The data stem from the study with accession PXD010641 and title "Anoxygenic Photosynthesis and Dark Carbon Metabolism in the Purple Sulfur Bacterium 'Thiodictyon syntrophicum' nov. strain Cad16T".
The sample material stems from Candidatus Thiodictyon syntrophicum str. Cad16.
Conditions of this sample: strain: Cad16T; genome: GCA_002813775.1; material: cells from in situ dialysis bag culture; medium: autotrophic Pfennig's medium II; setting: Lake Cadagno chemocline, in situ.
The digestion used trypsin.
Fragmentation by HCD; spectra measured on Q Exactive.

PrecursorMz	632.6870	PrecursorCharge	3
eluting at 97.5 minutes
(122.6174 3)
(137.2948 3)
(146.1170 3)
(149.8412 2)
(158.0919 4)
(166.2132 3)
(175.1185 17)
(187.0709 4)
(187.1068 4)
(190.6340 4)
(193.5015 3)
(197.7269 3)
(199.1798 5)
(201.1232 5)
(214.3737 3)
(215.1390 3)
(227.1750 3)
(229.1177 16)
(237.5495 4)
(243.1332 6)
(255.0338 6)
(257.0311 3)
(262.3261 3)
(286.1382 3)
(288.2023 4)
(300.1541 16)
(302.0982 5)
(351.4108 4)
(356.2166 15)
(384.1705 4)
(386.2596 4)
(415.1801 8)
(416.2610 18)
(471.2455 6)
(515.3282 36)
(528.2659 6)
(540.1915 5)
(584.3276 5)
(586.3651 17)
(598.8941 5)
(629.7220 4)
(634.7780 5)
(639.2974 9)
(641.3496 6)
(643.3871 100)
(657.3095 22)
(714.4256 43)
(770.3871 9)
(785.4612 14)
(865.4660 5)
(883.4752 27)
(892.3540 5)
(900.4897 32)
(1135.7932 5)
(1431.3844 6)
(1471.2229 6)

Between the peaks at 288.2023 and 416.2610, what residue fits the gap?
Delta = 128.0587; match: glutamine (Q) (residue mass 128.0586).

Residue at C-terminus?
R = arginine.

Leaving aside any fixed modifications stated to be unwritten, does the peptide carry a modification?
No, nothing to report.

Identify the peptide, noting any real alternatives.
LDGELLELLDAAGAVQLR (99%)

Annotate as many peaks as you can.
175.1185,y1
288.2023,y2
416.2610,y3
515.3282,y4
586.3651,y5
643.3871,y6
714.4256,y7
785.4612,y8
900.4897,y9
229.1177,b2
286.1382,b3
415.1801,b4
528.2659,b5
641.3496,b6
770.3871,b7
883.4752,b8
158.0919,y1-NH3
865.4660,b8-H2O
201.1232,a2
187.0709,int. GE
199.1798,int. LL-CO
215.1390,int. EL-CO
227.1750,int. LL
243.1332,int. EL
300.1541,int. GEL
302.0982,int. DGE
356.2166,int. ELL
471.2455,int. ELLD

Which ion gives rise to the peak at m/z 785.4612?
What appears at m/z 785.4612 is y8, namely the last 8 residues (AAGAVQLR), charge 1+.

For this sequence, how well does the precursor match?
Error in ppm: +1.5 (calculated m/z 632.6861).

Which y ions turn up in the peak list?
y1, y2, y3, y4, y5, y6, y7, y8 and y9.

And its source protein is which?
Heat-shock protein (THSYN_02525, A0A2K8U2X9), residues 157 to 174.